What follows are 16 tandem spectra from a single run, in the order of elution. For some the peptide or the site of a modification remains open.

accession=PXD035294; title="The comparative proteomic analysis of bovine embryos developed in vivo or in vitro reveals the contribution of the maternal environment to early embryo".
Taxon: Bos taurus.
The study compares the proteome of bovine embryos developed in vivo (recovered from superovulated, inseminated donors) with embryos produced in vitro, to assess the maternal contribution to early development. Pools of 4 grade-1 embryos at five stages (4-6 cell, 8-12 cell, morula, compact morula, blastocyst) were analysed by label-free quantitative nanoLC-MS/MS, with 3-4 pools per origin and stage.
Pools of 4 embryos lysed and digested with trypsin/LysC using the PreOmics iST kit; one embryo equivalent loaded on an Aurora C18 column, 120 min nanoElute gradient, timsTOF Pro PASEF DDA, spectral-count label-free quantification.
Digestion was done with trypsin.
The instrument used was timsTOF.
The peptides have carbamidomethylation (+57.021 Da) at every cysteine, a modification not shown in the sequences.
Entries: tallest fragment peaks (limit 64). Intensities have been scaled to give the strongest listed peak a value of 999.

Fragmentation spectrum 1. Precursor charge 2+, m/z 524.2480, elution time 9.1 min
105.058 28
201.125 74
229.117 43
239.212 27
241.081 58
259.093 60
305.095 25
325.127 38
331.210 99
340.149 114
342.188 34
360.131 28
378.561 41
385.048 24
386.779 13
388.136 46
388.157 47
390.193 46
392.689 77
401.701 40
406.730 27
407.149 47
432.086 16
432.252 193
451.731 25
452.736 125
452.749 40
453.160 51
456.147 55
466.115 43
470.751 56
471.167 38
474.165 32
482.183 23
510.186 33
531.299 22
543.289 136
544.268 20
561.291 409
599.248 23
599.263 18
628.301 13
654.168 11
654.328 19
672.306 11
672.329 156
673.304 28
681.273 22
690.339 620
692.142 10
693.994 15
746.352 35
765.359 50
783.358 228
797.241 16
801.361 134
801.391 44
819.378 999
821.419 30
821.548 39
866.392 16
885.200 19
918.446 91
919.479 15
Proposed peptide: EVEEETGVR
Chance of being right: 99%
Modifications: none
Calculated monoisotopic mass: 1046.4880 Da
Precursor error: -6.3 ppm
Backbone bonds with an ion: 6 of 8
Protein's organism: Bos taurus
Measured neutral mass: 1046.481 Da
Ions assigned:
331.210	y(3)
432.252	y(4)
561.291	y(5)
690.339	y(6)
819.378	y(7)
918.446	y(8)
229.117	b(2)
543.289	y(5)-H2O
544.268	y(5)-NH3
672.329	y(6)-H2O
673.304	y(6)-NH3
801.361	y(7)-H2O
340.149	b(3)-H2O
201.125	a(2)
241.081	int. EE-H2O
259.093	int. EE
388.136	int. EEE

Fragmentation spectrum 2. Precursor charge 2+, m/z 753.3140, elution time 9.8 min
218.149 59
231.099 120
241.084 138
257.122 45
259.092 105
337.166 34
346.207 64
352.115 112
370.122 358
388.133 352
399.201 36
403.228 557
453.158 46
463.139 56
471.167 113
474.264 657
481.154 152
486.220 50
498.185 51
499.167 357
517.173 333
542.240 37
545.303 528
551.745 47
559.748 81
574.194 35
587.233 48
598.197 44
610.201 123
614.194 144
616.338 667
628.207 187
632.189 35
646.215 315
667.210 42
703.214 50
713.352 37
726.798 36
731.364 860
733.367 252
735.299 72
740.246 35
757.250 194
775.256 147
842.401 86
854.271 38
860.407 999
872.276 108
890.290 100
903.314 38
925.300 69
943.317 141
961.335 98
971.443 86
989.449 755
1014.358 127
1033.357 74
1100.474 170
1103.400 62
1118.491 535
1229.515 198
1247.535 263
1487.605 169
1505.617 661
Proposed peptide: EEEEEEDAAAGQAK
Chance of being right: 99%
Modifications: none
Calculated monoisotopic mass: 1504.6165 Da
Precursor error: -2.0 ppm
Backbone bonds with an ion: 11 of 13
Protein's organism: Bos taurus
Measured neutral mass: 1504.613 Da
Ions assigned:
218.149	y(2)
346.207	y(3)
403.228	y(4)
474.264	y(5)
545.303	y(6)
616.338	y(7)
731.364	y(8)
860.407	y(9)
989.449	y(10)
1118.491	y(11)
559.748	y(11)²⁺
1247.535	y(12)
259.092	b(2)
388.133	b(3)
517.173	b(4)
646.215	b(5)
775.256	b(6)
890.290	b(7)
1103.400	b(10)
713.352	y(8)-H2O
842.401	y(9)-H2O
971.443	y(10)-H2O
486.220	y(10)-H2O²⁺
1100.474	y(11)-H2O
1229.515	y(12)-H2O
241.084	b(2)-H2O
370.122	b(3)-H2O
499.167	b(4)-H2O
628.207	b(5)-H2O
757.250	b(6)-H2O
872.276	b(7)-H2O
943.317	b(8)-H2O
1014.358	b(9)-H2O
231.099	a(2)
1505.617	p
257.122	int. AGQ

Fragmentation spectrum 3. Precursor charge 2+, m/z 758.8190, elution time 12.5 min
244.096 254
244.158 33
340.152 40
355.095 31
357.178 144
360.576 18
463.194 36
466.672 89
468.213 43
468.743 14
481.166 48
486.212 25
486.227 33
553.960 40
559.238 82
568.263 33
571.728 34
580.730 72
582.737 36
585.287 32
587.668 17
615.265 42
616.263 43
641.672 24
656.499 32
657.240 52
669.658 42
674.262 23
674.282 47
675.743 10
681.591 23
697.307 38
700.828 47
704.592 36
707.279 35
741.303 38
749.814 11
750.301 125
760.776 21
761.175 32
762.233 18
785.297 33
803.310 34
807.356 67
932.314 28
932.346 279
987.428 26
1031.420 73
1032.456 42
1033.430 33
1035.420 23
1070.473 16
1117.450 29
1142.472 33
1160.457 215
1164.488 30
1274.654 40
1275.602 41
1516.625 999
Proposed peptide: NEIEVEEDHCSR
Chance of being right: 99%
Modifications: only the fixed ones
Calculated monoisotopic mass: 1515.6260 Da
Precursor error: -1.7 ppm
Backbone bonds with an ion: 7 of 11
Protein's organism: Bos taurus
Measured neutral mass: 1515.623 Da
Ions assigned:
559.238	y(4)
674.262	y(5)
803.310	y(6)
932.346	y(7)
466.672	y(7)²⁺
1031.420	y(8)
1160.457	y(9)
580.730	y(9)²⁺
244.096	b(2)
357.178	b(3)
486.212	b(4)
585.287	b(5)
657.240	y(5)-NH3
785.297	y(6)-H2O
1142.472	y(9)-H2O
571.728	y(9)-H2O²⁺
340.152	b(3)-NH3
468.213	b(4)-H2O
568.263	b(5)-NH3
697.307	b(6)-NH3
749.814	p-H2O²⁺
750.301	p-NH3²⁺
1516.625	p

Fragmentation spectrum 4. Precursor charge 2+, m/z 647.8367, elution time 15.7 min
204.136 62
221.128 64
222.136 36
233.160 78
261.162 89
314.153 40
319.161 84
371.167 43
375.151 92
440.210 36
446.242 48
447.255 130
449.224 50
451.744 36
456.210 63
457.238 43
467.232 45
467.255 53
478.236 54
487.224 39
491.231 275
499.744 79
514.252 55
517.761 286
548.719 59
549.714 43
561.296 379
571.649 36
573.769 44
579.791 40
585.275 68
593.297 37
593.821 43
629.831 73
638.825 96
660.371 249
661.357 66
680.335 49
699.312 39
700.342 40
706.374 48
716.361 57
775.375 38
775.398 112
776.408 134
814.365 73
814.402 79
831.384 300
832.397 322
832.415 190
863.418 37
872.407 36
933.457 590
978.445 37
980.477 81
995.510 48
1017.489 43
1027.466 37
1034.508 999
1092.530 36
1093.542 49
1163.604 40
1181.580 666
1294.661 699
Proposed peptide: IFTTGDVNKDGK
Chance of being right: 99%
Modifications: none
Calculated monoisotopic mass: 1293.6565 Da
Precursor error: +1.8 ppm
Backbone bonds with an ion: 10 of 11
Protein's organism: Bos taurus
Measured neutral mass: 1293.659 Da
Ions assigned:
204.136	y(2)
319.161	y(3)
447.255	y(4)
561.296	y(5)
660.371	y(6)
775.398	y(7)
832.415	y(8)
933.457	y(9)
467.232	y(9)²⁺
1034.508	y(10)
517.761	y(10)²⁺
1181.580	y(11)
261.162	b(2)
814.402	y(8)-H2O
1017.489	y(10)-NH3
716.361	b(7)-H2O
831.384	b(8)-NH3
233.160	a(2)
638.825	p-H2O²⁺
1294.661	p
375.151	int. TTGD
457.238	int. DVNK

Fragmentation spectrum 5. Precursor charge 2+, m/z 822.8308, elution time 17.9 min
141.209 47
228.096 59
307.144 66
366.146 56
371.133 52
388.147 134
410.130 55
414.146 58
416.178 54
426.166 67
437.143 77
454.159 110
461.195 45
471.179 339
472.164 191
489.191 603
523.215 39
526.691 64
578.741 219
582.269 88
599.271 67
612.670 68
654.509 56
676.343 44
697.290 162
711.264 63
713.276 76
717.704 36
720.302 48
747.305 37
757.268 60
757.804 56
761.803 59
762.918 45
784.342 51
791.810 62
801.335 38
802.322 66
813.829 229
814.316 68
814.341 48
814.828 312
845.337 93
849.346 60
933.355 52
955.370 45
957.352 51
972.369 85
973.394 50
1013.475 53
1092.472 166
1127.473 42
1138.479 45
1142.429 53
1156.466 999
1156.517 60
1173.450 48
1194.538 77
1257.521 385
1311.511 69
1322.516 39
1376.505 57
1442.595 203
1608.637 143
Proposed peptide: DSGQTPSQM[Oxidation]DQFCK
Chance of being right: 99%
Modifications: oxidation on M9
Calculated monoisotopic mass: 1643.6556 Da
Precursor error: -5.2 ppm
Backbone bonds with an ion: 7 of 13
Protein's organism: Bos taurus
Measured neutral mass: 1643.647 Da
Ions assigned:
307.144	y(2)
582.269	y(4)
697.290	y(5)
1156.466	y(9)
578.741	y(9)²⁺
1257.521	y(10)
1442.595	y(12)
388.147	b(4)
489.191	b(5)
801.335	b(8)
955.370	y(7)-NH3
1092.472	y(9)-CH4SO
1138.479	y(9)-H2O
471.179	b(5)-H2O
472.164	b(5)-NH3
1173.450	b(11)-H2O
461.195	a(5)
813.829	p-H2O²⁺
814.316	p-NH3²⁺

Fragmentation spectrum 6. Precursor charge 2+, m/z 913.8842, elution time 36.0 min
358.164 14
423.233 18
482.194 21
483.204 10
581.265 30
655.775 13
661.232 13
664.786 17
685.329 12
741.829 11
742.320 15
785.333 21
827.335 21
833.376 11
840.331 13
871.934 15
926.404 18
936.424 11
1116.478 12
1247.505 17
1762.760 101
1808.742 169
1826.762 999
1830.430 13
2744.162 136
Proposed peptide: EQSHVMDVM[Oxidation]EDSFTR
Chance of being right: 90%
Modifications: oxidation on M9
Calculated monoisotopic mass: 1825.7611 Da
Precursor error: -4.0 ppm
Backbone bonds with an ion: 7 of 14
Protein's organism: Bos taurus
Measured neutral mass: 1825.754 Da
Ions assigned:
423.233	y(3)
741.829	y(12)²⁺
785.333	y(13)²⁺
482.194	b(4)
581.265	b(5)
827.335	b(7)
926.404	b(8)
664.786	y(11)-NH3²⁺
1826.762	p

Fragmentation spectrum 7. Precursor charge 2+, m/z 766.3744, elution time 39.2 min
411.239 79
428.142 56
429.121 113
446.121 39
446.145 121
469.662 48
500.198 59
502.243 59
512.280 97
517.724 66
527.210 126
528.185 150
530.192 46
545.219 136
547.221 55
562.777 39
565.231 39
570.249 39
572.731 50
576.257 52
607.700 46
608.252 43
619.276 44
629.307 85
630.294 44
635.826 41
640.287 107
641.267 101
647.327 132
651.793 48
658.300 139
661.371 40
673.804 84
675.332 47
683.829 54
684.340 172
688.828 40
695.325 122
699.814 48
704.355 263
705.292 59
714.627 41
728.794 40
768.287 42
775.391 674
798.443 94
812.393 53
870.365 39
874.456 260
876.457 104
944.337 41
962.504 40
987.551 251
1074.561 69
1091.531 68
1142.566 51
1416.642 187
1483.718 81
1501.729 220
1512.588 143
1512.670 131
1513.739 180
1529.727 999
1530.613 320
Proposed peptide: QDSDVLVAGGNIESK
Chance of being right: 90%
Modifications: none
Calculated monoisotopic mass: 1530.7526 Da
Precursor error: -12.0 ppm
Backbone bonds with an ion: 6 of 14
Protein's organism: Bos taurus
Measured neutral mass: 1530.734 Da
Ions assigned:
647.327	y(6)
704.355	y(7)
775.391	y(8)
874.456	y(9)
987.551	y(10)
446.145	b(4)
545.219	b(5)
658.300	b(6)
635.826	y(13)-H2O²⁺
428.142	b(4)-H2O
429.121	b(4)-NH3
527.210	b(5)-H2O
528.185	b(5)-NH3
640.287	b(6)-H2O
641.267	b(6)-NH3

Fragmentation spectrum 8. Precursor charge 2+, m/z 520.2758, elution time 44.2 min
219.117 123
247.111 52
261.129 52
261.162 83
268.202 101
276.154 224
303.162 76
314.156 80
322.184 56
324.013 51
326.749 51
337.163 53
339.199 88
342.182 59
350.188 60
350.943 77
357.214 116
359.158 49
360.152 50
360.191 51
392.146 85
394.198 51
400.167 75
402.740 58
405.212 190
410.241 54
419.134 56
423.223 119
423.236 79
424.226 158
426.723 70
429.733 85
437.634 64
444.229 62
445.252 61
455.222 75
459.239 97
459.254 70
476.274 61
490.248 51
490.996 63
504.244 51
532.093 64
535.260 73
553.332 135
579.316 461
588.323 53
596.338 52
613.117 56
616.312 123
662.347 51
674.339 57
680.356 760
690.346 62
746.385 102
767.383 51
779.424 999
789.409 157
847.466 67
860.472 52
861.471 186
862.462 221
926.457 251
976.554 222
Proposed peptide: LM[Oxidation]VTGVFEK
Chance of being right: 99%
Modifications: oxidation on M2
Calculated monoisotopic mass: 1038.5420 Da
Precursor error: -4.7 ppm
Backbone bonds with an ion: 6 of 8
Protein's organism: Bos taurus
Measured neutral mass: 1038.537 Da
Ions assigned:
276.154	y(2)
423.223	y(3)
579.316	y(5)
680.356	y(6)
779.424	y(7)
926.457	y(8)
261.129	b(2)
360.191	b(3)
405.212	y(3)-H2O
662.347	y(6)-H2O
862.462	y(8)-CH4SO
455.222	y(8)-NH3²⁺
342.182	b(3)-H2O
553.332	b(6)-CH4SO
746.385	b(7)-H2O
247.111	int. M[Oxidation]V
357.214	int. VTGV

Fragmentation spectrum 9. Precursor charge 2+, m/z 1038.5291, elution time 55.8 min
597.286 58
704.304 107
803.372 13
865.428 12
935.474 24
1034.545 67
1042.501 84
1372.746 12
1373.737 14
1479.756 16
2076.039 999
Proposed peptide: IPEEQPVAAVPAAVPDEESK
Chance of being right: 90%
Modifications: none
Calculated monoisotopic mass: 2075.0423 Da
Precursor error: +0.7 ppm
Backbone bonds with an ion: 5 of 19
Protein's organism: Bos taurus
Measured neutral mass: 2075.044 Da
Ions assigned:
704.304	y(6)
803.372	y(7)
1042.501	y(10)
1479.756	y(15)
597.286	b(5)
935.474	b(9)
1034.545	b(10)
1372.746	b(14)
2076.039	p
1373.737	b(14) isotope

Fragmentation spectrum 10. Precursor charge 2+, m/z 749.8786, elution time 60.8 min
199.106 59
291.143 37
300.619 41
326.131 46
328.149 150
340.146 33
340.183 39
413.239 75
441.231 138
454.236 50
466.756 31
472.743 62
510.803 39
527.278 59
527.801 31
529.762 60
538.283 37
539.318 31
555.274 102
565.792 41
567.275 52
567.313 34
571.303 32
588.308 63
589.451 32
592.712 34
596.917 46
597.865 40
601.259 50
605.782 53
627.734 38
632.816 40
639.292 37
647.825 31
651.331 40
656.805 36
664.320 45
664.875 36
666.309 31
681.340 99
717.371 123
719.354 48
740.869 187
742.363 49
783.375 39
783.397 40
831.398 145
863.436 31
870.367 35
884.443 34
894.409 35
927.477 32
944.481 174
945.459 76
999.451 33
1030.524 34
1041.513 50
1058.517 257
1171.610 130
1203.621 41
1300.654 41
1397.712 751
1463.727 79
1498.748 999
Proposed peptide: TPQLDTEAAAGPTAR
Chance of being right: 60%
Measured neutral mass: 1497.743 Da
Ions assigned:
944.481	y(10)
472.743	y(10)²⁺
1300.654	y(13)
1397.712	y(14)
199.106	b(2)
555.274	b(5)
1041.513	y(11)-H2O
639.292	b(6)-NH3
740.869	p-H2O²⁺
1498.748	p

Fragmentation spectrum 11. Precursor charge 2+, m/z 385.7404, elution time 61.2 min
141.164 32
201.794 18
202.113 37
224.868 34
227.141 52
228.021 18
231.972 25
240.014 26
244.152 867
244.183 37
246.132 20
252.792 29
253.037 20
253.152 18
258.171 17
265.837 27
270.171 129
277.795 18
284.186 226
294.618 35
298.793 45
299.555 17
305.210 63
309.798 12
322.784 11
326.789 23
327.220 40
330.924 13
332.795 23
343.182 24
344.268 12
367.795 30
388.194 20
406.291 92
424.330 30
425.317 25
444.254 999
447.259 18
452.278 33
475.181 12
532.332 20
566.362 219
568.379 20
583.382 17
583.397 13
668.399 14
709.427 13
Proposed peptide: [Acetyl]-LAGQVLK
Chance of being right: 60%
Measured neutral mass: 769.466 Da
Ions assigned:
227.141	b(2)

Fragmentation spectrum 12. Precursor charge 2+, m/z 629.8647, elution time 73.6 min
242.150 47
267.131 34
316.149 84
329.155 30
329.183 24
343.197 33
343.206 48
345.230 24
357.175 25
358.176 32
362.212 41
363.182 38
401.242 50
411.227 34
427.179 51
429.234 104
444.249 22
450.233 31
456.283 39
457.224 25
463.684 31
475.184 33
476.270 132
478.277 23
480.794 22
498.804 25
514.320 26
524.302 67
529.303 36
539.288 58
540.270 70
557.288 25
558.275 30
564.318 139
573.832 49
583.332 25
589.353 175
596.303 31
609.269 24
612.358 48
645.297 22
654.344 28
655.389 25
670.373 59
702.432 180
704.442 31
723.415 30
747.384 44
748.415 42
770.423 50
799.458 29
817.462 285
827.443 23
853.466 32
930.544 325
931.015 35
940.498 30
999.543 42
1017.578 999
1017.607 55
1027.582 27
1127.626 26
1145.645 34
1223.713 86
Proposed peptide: LQSLDLLLDTK
Chance of being right: 99%
Modifications: none
Calculated monoisotopic mass: 1257.7180 Da
Precursor error: -2.5 ppm
Backbone bonds with an ion: 8 of 10
Measured neutral mass: 1257.715 Da
Ions assigned:
363.182	y(3)
476.270	y(4)
589.353	y(5)
702.432	y(6)
817.462	y(7)
930.544	y(8)
1017.578	y(9)
1145.645	y(10)
242.150	b(2)
329.183	b(3)
557.288	b(5)
670.373	b(6)
343.206	y(6)-NH3²⁺
799.458	y(7)-H2O
1127.626	y(10)-H2O
564.318	y(10)-H2O²⁺
539.288	b(5)-H2O
540.270	b(5)-NH3
316.149	int. SLD
429.234	int. SLDL

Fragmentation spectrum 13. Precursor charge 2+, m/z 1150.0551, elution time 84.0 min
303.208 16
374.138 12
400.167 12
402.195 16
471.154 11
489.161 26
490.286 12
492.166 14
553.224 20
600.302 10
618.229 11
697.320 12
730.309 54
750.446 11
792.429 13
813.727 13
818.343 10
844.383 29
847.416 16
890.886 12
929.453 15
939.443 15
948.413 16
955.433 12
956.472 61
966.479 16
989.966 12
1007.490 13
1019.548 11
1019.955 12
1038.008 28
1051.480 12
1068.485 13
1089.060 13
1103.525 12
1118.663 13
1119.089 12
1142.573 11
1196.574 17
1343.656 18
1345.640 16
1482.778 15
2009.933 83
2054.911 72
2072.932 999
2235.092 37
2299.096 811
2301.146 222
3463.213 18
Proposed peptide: LIPEM[Oxidation]DQIFTEVEM[Oxidation]TTLEK
Chance of being right: 90%
Modifications: oxidation on M5 and oxidation on M14
Calculated monoisotopic mass: 2298.1011 Da
Precursor error: -2.4 ppm
Backbone bonds with an ion: 6 of 18
Protein's organism: Bos taurus
Measured neutral mass: 2298.096 Da
Ions assigned:
490.286	y(4)
966.479	y(8)
1196.574	y(10)
1343.656	y(11)
2072.932	y(17)
600.302	b(5)
956.472	b(8)
1103.525	b(9)
2054.911	y(17)-H2O
697.320	b(6)-H2O
939.443	b(8)-NH3
2299.096	p
374.138	int. PEM[Oxidation]
489.161	int. PEM[Oxidation]D
730.309	int. PEM[Oxidation]DQI

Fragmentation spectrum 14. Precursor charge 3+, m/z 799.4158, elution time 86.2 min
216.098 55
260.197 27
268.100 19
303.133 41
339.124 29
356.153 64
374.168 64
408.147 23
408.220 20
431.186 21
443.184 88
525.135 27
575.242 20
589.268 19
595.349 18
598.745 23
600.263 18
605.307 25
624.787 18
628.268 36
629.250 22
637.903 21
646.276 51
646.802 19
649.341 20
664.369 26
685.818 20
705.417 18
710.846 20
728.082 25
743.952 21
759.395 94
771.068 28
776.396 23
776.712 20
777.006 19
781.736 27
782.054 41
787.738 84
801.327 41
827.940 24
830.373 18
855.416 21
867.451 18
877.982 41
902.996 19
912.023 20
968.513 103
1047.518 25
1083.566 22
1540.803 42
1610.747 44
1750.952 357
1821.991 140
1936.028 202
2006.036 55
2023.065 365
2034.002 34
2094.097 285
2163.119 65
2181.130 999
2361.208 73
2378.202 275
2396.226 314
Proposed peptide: SQSASNAPLSQHTLETLLEEIK
Chance of being right: 90%
Modifications: none
Calculated monoisotopic mass: 2395.2231 Da
Precursor error: +1.0 ppm
Backbone bonds with an ion: 8 of 21
Protein's organism: Bos taurus
Measured neutral mass: 2395.226 Da
Ions assigned:
260.197	y(2)
1540.803	y(13)
1750.952	y(15)
1821.991	y(16)
1936.028	y(17)
968.513	y(17)²⁺
2023.065	y(18)
2094.097	y(19)
2181.130	y(20)
216.098	b(2)
303.133	b(3)
374.168	b(4)
575.242	b(6)
646.276	b(7)
902.996	y(16)-NH3²⁺
2006.036	y(18)-NH3
2163.119	y(20)-H2O
356.153	b(4)-H2O
443.184	b(5)-H2O
628.268	b(7)-H2O
629.250	b(7)-NH3
646.802	b(13)-NH3²⁺
2396.226	p

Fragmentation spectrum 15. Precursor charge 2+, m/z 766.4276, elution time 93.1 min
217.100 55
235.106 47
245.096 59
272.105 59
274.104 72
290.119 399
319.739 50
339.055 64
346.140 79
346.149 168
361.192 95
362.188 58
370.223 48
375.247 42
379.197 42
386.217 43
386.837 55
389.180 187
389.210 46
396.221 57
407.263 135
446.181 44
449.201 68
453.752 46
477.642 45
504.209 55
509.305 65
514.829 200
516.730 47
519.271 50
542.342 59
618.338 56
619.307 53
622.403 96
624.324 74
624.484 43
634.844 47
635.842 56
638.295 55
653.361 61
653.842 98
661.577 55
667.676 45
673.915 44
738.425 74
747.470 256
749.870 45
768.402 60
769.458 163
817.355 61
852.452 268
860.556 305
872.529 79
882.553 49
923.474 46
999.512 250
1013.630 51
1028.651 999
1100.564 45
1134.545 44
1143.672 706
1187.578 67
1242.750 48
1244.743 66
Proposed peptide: SAMVDPAINLLFLK
Chance of being right: 90%
Modifications: none
Calculated monoisotopic mass: 1530.8480 Da
Precursor error: -4.8 ppm
Backbone bonds with an ion: 6 of 13
Protein's organism: Bos taurus
Measured neutral mass: 1530.841 Da
Ions assigned:
407.263	y(3)
747.470	y(6)
860.556	y(7)
1028.651	y(9)
514.829	y(9)²⁺
1143.672	y(10)
1242.750	y(11)
290.119	b(3)
389.180	b(4)
504.209	b(5)
272.105	b(3)-H2O
346.140	int. MVD
396.221	int. PAIN
509.305	int. PAINL

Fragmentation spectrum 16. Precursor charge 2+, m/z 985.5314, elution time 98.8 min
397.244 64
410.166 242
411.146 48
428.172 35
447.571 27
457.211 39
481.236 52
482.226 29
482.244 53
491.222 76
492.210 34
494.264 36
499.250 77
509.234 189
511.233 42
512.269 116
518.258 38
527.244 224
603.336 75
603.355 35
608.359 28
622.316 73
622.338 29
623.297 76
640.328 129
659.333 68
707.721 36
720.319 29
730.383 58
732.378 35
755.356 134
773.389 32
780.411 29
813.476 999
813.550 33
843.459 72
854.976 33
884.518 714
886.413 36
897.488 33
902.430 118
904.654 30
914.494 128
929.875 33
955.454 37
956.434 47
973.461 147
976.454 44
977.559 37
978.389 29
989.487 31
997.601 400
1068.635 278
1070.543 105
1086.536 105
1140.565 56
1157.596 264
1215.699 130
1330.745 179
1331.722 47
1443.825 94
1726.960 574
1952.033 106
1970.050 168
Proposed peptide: ENPSVIDFALAPITDLVR
Chance of being right: 98%
Modifications: none
Calculated monoisotopic mass: 1969.0520 Da
Precursor error: -1.9 ppm
Backbone bonds with an ion: 10 of 17
Protein's organism: Bos taurus
Measured neutral mass: 1969.048 Da
Ions assigned:
603.355	y(5)
813.476	y(7)
884.518	y(8)
997.601	y(9)
1068.635	y(10)
1215.699	y(11)
608.359	y(11)²⁺
1330.745	y(12)
1443.825	y(13)
1726.960	y(16)
428.172	b(4)
527.244	b(5)
640.328	b(6)
755.356	b(7)
902.430	b(8)
973.461	b(9)
1086.536	b(10)
1157.596	b(11)
854.976	y(16)-H2O²⁺
410.166	b(4)-H2O
411.146	b(4)-NH3
509.234	b(5)-H2O
622.316	b(6)-H2O
623.297	b(6)-NH3
955.454	b(9)-H2O
956.434	b(9)-NH3
1140.565	b(11)-NH3
499.250	a(5)
1970.050	p
397.244	int. PSVI
512.269	int. PSVID